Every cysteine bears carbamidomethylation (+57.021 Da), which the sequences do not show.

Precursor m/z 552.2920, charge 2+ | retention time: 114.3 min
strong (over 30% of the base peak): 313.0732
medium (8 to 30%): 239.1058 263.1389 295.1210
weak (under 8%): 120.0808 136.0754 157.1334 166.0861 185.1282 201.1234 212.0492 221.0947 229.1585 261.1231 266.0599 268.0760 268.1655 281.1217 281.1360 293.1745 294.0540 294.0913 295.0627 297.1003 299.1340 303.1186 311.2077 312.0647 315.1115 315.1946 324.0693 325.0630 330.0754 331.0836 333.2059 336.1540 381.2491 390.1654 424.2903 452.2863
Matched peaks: y1 (166.0861), y2 (263.1389), b5 (452.2863), a5 (424.2903), imm(F) (120.0808), imm(Y) (136.0754)
Top hit: APGLLPYEPF
Match probability: 0.50
Other candidates: none found
Measured neutral mass: 1102.569 Da

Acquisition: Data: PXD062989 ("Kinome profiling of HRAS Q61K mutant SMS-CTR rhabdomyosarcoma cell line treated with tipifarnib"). The sample derives from Homo sapiens. The sample: strain: SMS-CTR; material: rhabdomyosarcoma cell line; genotype: HRAS Q61K mutant; extract: multiplexed kinase inhibitor bead enrichment. Cleavage enzyme: trypsin. How were the spectra acquired? On Q Exactive HF, using HCD.